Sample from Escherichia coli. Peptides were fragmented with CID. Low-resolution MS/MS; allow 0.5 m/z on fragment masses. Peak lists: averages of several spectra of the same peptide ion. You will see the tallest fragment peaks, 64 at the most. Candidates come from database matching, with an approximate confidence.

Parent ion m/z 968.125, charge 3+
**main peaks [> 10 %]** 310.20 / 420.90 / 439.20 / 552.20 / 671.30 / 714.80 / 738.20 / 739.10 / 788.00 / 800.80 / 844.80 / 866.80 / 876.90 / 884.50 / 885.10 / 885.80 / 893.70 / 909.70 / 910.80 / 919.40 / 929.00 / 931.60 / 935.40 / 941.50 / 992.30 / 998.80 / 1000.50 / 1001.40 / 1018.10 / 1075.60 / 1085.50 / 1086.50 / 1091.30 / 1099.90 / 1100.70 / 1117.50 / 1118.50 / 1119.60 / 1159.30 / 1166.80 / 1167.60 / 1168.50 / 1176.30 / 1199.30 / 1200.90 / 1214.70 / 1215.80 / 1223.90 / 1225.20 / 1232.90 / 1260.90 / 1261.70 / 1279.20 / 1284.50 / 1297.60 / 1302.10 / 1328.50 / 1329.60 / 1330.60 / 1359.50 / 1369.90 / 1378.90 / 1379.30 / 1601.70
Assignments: y2 = 310.20 | y3 = 439.20 | y4 = 552.20 | y6 = 738.20 | y7 = 885.10 | y9 = 1085.50 | y10 = 1214.70 | y11 = 1328.50 | y14^2 = 800.80 | y16^2 = 893.70 | y23^2 = 1302.10 | b10 = 1117.50 | b13 = 1359.50 | b15^2 = 788.00 | b16^2 = 844.80 | b17^2 = 909.70 | b22^2 = 1176.30 | b23^2 = 1232.90 | b12-H2O = 1284.50 | b14-H2O^2 = 714.80 | b6 or b13-H2O^2 = 671.30 | b19-H2O^2 or b9-H2O = 1000.50 | b25^2 or y25-NH3^2 = 1378.90 | y6+i = 739.10 | y9+i = 1086.50 | b10+i = 1118.50 | y10+i = 1215.80 | y11+i = 1329.60
Best hit: ELGM[Oxidation]HSYLAVGQGSQNESLM[Oxidation]SVIEYK
Confidence: very high
Formula: C124H196N32O44S2
Monoisotopic mass: 2901.3525 Da
Bond coverage: 12 of 25
Protein's organism: Escherichia coli